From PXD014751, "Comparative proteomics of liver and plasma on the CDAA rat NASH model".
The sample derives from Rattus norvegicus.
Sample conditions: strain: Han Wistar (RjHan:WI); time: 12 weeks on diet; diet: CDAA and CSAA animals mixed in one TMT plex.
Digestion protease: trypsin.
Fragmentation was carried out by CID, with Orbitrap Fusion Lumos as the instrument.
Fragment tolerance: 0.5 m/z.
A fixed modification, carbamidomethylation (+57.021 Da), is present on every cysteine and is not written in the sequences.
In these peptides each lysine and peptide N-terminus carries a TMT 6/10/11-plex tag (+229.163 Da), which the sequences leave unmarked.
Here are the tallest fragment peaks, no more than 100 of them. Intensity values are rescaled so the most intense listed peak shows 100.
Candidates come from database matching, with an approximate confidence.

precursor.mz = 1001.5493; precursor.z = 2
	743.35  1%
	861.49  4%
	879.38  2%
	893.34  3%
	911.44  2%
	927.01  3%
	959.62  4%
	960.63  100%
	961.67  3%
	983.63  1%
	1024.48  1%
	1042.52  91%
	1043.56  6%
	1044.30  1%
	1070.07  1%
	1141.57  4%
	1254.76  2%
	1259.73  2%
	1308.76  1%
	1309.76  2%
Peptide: IIEYLVPDSGPEQSLL (confidence 90%)
PTMs: only the fixed ones | Calculated mass: 2001.0873 Da | Precursor mass error: -1.6 ppm | Taxon: Rattus norvegicus
Ion assignments: 861.49 is b5, 960.63 is b6, 961.67 is b6+i, 1024.48 is y10-H2O, 1042.52 is y10, 1043.56 is y10+i, 1141.57 is y11, 1259.73 is b9